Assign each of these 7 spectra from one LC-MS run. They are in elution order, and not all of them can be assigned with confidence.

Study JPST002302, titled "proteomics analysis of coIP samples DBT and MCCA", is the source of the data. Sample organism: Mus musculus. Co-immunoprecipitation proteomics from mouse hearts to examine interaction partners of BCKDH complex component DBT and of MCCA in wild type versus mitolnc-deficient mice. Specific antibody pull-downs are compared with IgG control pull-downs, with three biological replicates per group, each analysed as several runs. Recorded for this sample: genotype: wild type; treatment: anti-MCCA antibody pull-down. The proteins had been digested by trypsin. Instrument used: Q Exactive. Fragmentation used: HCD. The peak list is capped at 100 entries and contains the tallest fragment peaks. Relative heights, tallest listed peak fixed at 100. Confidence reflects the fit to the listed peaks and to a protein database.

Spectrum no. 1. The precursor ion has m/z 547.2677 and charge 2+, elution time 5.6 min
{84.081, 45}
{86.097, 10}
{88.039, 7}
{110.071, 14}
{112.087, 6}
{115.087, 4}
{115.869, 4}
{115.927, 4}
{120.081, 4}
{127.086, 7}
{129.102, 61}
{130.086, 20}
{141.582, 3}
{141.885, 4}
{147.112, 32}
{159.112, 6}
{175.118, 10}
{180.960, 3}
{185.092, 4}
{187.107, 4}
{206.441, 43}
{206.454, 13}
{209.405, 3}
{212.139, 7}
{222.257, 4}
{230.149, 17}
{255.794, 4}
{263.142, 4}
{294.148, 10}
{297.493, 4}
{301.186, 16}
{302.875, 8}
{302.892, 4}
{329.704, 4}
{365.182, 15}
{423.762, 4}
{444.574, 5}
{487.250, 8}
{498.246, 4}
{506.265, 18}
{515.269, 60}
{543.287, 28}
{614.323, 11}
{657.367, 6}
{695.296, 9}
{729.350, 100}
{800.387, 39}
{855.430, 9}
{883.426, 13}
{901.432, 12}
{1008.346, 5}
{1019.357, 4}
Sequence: [+57.0215]-RLTDADAM[+15.9949]K
How sure: 60%
Next best: RLTD[+57.0215]ADAM[+15.9949]K (prob. 5%); none of these (prob. 35%)
The fragments leave the site open.
What each peak is (first sequence): 729.350: b6, 129.102: y1-H2O, 515.269: precursor-CH4SO++, 84.081: imm K-NH3, 800.387: b7, 147.112: y1, 543.287: b4, 130.086: y1-NH3, 230.149: y2-CH4SO, 301.186: y3-CH4SO, 365.182: y3, 883.426: b8-CH4SO, 614.323: b5, 86.097: imm L/I, 294.148: y2, 487.250: y5-CH4SO, 88.039: imm D, 112.087: imm R-NH3, 263.142: b4-H2O++

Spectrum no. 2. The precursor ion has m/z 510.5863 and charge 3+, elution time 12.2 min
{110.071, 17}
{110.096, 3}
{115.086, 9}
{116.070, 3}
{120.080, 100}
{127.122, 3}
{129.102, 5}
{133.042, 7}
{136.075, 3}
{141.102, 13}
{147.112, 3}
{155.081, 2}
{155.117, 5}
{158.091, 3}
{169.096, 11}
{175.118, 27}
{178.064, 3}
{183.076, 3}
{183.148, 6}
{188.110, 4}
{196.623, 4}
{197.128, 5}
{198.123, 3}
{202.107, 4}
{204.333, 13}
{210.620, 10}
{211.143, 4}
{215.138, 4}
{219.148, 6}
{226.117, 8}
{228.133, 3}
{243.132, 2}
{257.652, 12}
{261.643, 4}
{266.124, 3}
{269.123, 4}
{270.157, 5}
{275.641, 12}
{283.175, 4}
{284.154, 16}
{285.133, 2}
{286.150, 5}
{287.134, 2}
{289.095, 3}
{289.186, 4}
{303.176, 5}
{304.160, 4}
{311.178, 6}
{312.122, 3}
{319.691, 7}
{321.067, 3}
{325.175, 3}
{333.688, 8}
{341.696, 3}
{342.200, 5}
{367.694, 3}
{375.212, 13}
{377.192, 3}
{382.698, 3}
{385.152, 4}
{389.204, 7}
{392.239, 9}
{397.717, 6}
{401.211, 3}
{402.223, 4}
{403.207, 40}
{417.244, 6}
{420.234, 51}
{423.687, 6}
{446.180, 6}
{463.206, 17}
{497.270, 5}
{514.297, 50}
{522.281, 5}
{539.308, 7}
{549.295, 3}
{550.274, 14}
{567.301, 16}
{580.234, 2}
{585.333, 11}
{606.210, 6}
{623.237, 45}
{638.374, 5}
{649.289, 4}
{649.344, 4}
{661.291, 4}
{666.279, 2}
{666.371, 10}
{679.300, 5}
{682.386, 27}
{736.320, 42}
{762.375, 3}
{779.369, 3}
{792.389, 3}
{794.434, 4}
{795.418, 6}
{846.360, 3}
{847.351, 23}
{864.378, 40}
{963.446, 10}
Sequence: [+26.0157]-KGAHFVQLC[+57.0215]C[+57.0215]QR
How sure: 90%
What each peak is: 120.080: imm F, 420.234: b4, 623.237: y4, 736.320: y5, 864.378: y6, 403.207: b4-NH3, 175.118: y1, 847.351: y6-NH3, 463.206: y3, 110.071: imm H, 567.301: b5, 284.154: b5++, 550.274: b5-NH3, 275.641: b5-NH3++, 666.371: b6, 963.446: y7, 210.620: b4++, 392.239: a4, 333.688: b6++, 539.308: a5, 133.042: imm C(cam), 389.204: b7-NH3++, 397.717: b7++, 606.210: y4-NH3, 446.180: y3-NH3, 286.150: y2-NH3, 303.176: y2, 638.374: a6, 155.117: b1, 794.434: b7, 202.107: b4-NH3++, 649.344: b6-NH3, 283.175: b3, 402.223: b4-H2O, 158.091: y1-NH3, 321.067: internal C[+57.0215]C[+57.0215], 325.175: b6-NH3++, 228.133: internal VQ, 312.122: y4++, 266.124: internal GAH, 127.122: a1, 289.095: internal C[+57.0215]Q, 549.295: b5-H2O, 285.133: internal HF

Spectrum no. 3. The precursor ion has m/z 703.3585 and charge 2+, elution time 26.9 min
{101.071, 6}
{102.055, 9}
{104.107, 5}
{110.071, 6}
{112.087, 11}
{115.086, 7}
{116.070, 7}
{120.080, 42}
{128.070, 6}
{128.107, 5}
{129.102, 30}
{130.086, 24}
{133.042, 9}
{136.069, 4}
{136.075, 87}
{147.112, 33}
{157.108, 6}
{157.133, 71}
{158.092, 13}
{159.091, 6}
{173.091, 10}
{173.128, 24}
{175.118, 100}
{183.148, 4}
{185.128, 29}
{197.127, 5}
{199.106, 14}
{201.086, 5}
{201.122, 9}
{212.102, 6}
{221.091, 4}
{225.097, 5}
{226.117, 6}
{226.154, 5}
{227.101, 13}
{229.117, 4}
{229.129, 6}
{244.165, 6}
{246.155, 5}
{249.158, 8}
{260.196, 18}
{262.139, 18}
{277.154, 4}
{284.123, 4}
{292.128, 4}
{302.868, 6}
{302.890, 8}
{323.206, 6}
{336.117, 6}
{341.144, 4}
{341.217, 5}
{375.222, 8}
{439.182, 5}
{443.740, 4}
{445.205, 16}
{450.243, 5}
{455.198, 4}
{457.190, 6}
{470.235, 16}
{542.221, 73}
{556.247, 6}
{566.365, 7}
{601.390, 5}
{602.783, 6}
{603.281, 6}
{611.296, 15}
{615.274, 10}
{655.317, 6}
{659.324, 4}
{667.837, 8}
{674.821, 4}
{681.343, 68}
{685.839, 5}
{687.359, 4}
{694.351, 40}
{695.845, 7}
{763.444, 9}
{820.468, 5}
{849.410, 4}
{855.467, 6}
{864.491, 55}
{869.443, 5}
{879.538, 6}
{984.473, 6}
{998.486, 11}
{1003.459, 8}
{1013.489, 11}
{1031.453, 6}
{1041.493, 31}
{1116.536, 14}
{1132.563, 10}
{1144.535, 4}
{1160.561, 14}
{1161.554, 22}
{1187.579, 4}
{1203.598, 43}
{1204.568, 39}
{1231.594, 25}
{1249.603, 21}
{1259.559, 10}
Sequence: ALYGDTLVTGFAR + a sodium ion in place of a proton (+21.982 Da) (site open)
How sure: 90%
What each peak is: 175.118: y1, 136.075: imm Y, 542.221: b5, 157.133: a2, 864.491: y8, 1203.598: a12, 120.080: imm F, 694.351: precursor-H2O++, 1204.568: y11-NH3, 1041.493: y10-NH3, 185.128: b2, 1231.594: b12, 173.128: internal VT-CO, 611.296: y11++, 1160.561: b11, 158.092: y1-NH3, 1013.489: b10, 112.087: imm R-NH3, 1132.563: a11, 763.444: y7, 201.122: internal VT, 249.158: internal LY-CO, 667.837: y12++, 603.281: y11-NH3++ M+1, 157.108: y1-H2O, 229.129: y2-NH3, 984.473: y9-NH3, 602.783: y11-NH3++, 246.155: y2, 450.243: y4, 221.091: internal YG, 659.324: y12-NH3++, 277.154: internal LY

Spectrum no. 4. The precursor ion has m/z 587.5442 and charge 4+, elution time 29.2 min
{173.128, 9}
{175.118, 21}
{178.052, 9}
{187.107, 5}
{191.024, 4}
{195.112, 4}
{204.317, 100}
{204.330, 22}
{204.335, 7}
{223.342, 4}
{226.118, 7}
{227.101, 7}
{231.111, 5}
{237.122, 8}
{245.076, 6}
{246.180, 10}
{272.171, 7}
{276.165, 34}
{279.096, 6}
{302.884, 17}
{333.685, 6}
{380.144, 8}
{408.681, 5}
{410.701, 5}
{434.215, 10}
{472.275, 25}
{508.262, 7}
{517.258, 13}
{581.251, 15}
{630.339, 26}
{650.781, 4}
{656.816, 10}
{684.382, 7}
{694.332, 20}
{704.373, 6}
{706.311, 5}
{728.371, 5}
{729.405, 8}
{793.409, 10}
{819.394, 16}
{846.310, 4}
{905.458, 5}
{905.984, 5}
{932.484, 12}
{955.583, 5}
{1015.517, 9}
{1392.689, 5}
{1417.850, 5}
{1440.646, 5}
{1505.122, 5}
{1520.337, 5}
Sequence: IPIHNEDITYDELVLM[+15.9949]MQR via the M+1 peak
How sure: 95%
What each peak is: 630.339: y5-CH4SO, 175.118: y1, 694.332: y5, 819.394: b7, 581.251: y4, 517.258: b9++, 932.484: b8, 793.409: y6, 434.215: y3, 1015.517: b9-H2O, 729.405: y6-CH4SO, 380.144: internal TYD, 508.262: b9-H2O++, 704.373: b6, 706.311: internal PIHNED, 1440.646: b12

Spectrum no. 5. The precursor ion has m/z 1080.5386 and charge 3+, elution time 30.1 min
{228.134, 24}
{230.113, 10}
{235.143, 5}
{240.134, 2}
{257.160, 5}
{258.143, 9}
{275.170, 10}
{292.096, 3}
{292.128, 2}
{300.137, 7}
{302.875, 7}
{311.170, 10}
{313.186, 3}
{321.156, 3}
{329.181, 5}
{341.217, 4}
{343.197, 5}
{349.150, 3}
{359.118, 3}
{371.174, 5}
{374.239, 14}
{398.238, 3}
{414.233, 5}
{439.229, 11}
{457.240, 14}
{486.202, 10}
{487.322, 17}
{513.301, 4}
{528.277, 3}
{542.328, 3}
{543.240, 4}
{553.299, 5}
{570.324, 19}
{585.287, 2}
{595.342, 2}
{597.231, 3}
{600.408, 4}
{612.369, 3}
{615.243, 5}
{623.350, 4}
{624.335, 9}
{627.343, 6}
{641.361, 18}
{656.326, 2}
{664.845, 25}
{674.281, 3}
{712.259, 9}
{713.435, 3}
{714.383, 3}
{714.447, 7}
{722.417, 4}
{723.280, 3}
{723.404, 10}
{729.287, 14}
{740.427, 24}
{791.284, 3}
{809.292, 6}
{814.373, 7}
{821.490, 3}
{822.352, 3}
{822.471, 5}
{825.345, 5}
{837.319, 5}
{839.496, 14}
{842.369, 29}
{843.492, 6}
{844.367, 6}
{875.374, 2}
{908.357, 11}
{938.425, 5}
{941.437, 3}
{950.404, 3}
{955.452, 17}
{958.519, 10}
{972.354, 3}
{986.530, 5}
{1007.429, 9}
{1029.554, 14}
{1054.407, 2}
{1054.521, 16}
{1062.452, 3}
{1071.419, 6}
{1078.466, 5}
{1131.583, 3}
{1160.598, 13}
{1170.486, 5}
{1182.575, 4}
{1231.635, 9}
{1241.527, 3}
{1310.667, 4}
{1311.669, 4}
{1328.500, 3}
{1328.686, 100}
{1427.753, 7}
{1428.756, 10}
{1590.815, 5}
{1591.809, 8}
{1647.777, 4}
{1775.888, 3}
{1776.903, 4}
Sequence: NITQIAVVM[+15.9949]GSC[+57.0215]TAGGAYVPAMADENIIVQK via the M+2 peak
How sure: 99%
What each peak is: 1328.686: y12, 664.845: y12++, 228.134: b2, 740.427: b7, 570.324: b5, 641.361: b6, 487.322: y4, 1029.554: y9, 839.496: b8, 457.240: b4, 374.239: y3, 1160.598: y10, 439.229: b4-H2O, 230.113: internal TQ, 275.170: y2, 486.202: internal PAMAD, 311.170: b3-H2O, 723.404: b7-NH3, 958.519: y8, 1428.756: y13 M+1, 1231.635: y11, 624.335: b6-NH3, 258.143: y2-NH3, 1591.809: y14 M+1, 300.137: internal PAM, 1427.753: y13, 714.447: y6, 843.492: y7, 986.530: b9, 1590.815: y14, 414.233: internal TQIA, 329.181: b3, 343.197: internal ITQ, 371.174: internal PAMA, 257.160: y2-H2O, 615.243: internal PAMADE, 553.299: b5-NH3, 822.471: b8-NH3, 1311.669: y12-NH3, 341.217: internal NII, 1647.777: b17, 1776.903: y17 M+1, 722.417: b7-H2O, 600.408: y5, 623.350: b6-H2O, 1310.667: y12-H2O, 349.150: internal GGAY, 542.328: a5, 359.118: internal DEN, 313.186: internal QIA, 821.490: b8-H2O, 714.383: y13++, 1775.888: y17, 292.096: internal M[+15.9949]GS, 656.326: y12-NH3++, 292.128: internal GAY

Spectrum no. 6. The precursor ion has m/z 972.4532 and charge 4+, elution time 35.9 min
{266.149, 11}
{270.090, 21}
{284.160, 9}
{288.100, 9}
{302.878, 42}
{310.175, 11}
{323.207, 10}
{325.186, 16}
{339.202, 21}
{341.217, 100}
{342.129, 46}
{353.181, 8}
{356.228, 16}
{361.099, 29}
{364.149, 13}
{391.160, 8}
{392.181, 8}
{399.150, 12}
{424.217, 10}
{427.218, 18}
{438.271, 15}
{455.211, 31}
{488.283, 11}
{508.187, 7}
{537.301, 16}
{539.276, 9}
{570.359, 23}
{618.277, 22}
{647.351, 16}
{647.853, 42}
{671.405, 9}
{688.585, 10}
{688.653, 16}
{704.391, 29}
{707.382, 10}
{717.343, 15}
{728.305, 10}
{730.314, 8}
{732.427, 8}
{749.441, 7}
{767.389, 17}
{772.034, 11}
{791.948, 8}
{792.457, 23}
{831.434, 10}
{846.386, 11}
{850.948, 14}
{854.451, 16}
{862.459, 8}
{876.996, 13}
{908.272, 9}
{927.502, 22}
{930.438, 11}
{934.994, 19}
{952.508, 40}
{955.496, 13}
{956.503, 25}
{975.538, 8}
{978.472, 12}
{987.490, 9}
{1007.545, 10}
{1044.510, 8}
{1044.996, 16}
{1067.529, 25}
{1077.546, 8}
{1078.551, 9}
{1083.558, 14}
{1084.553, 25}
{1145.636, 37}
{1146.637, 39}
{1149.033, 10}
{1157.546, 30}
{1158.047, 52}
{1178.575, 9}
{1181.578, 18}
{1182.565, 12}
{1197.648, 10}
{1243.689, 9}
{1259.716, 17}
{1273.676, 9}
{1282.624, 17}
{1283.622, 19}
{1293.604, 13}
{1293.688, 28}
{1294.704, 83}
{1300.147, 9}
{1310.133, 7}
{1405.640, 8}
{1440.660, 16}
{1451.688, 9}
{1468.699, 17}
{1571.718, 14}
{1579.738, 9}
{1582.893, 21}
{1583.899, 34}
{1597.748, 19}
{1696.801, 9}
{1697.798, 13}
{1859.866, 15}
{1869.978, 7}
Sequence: KQVTLTC[+57.0215]M[+15.9949]VTDFMPEDIYVEWTNN[+0.9840]GKTELNYK via the M+2 peak
How sure: 90%
What each peak is: 1158.047: y19++ M+1, 342.129: internal PED, 952.508: y8, 455.211: internal PEDI, 1157.546: y19++, 1067.529: y9, 570.359: b5, 618.277: internal PEDIY, 339.202: b3-NH3, 1597.748: y13, 1283.622: y11 M+1, 1181.578: y10, 767.389: y6, 1468.699: y12, 1282.624: y11, 537.301: y4, 1440.660: b12, 356.228: b3, 1859.866: y15, 717.343: internal PEDIYV, 1571.718: b13, 1293.604: b11, 364.149: internal TDF, 1697.798: y14 M+1, 978.472: b8, 310.175: y2, 930.438: y15++, 772.034: y19+++, 424.217: y3, 1149.033: y19-NH3++, 831.434: b7, 671.405: b6, 1579.738: y13-H2O, 1451.688: y12-NH3, 539.276: b9++, 1696.801: y14, 1178.575: b10, 1078.551: b9 M+1, 1077.546: b9, 1044.510: y17++, 392.181: internal DIY, 508.187: internal TC[+57.0215]M[+15.9949]V

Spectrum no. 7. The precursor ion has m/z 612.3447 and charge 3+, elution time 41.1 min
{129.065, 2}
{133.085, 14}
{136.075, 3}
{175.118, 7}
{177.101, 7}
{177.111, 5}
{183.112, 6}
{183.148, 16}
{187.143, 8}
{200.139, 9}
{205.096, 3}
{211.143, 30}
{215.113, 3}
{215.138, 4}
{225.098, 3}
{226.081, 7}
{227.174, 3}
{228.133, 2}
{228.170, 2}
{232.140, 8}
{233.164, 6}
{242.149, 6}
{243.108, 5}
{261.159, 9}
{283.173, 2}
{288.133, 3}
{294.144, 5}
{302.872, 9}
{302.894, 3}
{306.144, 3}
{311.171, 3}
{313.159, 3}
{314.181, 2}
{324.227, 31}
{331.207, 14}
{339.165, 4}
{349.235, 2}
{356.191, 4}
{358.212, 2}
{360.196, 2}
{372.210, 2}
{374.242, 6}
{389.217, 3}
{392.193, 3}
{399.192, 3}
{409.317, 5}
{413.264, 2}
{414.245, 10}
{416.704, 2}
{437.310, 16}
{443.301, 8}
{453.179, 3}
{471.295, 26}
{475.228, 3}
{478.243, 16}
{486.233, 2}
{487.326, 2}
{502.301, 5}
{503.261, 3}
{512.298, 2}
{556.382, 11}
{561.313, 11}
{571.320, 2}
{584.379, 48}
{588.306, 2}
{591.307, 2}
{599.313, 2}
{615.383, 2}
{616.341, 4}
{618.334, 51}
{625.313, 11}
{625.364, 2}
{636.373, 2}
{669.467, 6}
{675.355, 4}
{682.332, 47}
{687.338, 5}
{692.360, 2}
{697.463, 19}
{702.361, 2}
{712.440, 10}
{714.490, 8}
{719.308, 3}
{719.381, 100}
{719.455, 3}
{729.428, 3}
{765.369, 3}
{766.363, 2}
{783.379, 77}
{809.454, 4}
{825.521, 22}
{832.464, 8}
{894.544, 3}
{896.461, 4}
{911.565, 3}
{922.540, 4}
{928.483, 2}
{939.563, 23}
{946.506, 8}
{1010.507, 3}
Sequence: IPLLFLQNITGFM[+15.9949]VGR
How sure: 99%
What each peak is: 719.381: y7-CH4SO, 783.379: y7, 618.334: y6-CH4SO, 584.379: b5, 682.332: y6, 324.227: b3, 211.143: b2, 471.295: internal PLLF, 939.563: b8, 825.521: b7, 697.463: b6, 437.310: b4, 183.148: a2, 478.243: y4, 331.207: y3, 556.382: a5, 561.313: y5-CH4SO, 625.313: y5, 414.245: y4-CH4SO, 712.440: internal PLLFLQ, 200.139: internal NI-CO, 261.159: internal LF, 232.140: y2, 187.143: internal IT-CO, 832.464: y8-CH4SO, 946.506: y9-CH4SO, 177.101: internal GF-CO, 175.118: y1, 233.164: internal LF-CO, 374.242: internal LLF, 669.467: a6, 242.149: internal LQ, 243.108: internal QN, 409.317: a4, 502.301: internal LFLQ, 356.191: internal LQN, 215.138: internal IT, 922.540: b8-NH3, 896.461: y8, 215.113: y2-NH3, 1010.507: y9, 911.565: a8, 503.261: internal FLQN, 288.133: internal TGF-H2O, 313.159: y5++, 453.179: internal TGFM[+15.9949], 227.174: internal LL, 392.193: y7++, 205.096: internal GF, 765.369: y7-H2O, 389.217: internal FLQ, 306.144: internal TGF, 228.133: internal NI, 360.196: y7-CH4SO++, 314.181: y3-NH3, 487.326: internal LLFL